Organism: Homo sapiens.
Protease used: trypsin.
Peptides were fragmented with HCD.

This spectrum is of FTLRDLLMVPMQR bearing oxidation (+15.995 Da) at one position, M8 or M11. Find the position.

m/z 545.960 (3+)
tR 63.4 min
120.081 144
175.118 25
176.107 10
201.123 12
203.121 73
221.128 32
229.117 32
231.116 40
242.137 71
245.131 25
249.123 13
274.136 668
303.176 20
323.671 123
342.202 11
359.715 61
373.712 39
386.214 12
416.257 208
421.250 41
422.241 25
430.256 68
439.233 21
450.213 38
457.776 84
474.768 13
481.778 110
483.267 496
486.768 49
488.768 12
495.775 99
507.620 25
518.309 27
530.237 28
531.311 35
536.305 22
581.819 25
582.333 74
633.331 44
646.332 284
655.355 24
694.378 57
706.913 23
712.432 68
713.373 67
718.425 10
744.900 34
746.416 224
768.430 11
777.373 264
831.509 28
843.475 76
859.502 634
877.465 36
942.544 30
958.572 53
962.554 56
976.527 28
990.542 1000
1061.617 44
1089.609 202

y4++ at 274.136, y5 at 646.332 and b8 at 990.542 can be explained by M11 but not by M8. Site: M11. Peptide: FTLRDLLMVPM[Oxidation]QR.

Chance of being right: 0.99
Fragment ions: 120.081 is F immonium; 175.118 is y1; 201.123 is internal-DL-CO; 221.128 is a2; 229.117 is internal-DL; 231.116 is b2-H2O; 242.137 is y4-CH4SO++; 245.131 is internal-LM; 249.123 is b2; 274.136 is y4++; 303.176 is y2; 323.671 is y5++; 342.202 is internal-DLL; 373.712 is b6++; 386.214 is y3-CH4SO; 421.250 is b7-H2O++; 430.256 is b7++; 450.213 is y3; 483.267 is y4-CH4SO; 486.768 is b8-H2O++; 495.775 is b8++; 518.309 is b4; 530.237 is y4-NH3; 536.305 is b9-H2O++; 582.333 is y5-CH4SO; 633.331 is b5; 646.332 is y5; 694.378 is y11++; 713.373 is y6-CH4SO; 718.425 is a6; 744.900 is y12++; 746.416 is b6; 777.373 is y6; 831.509 is a7; 859.502 is b7; 990.542 is b8; 1061.617 is a9; 1089.609 is b9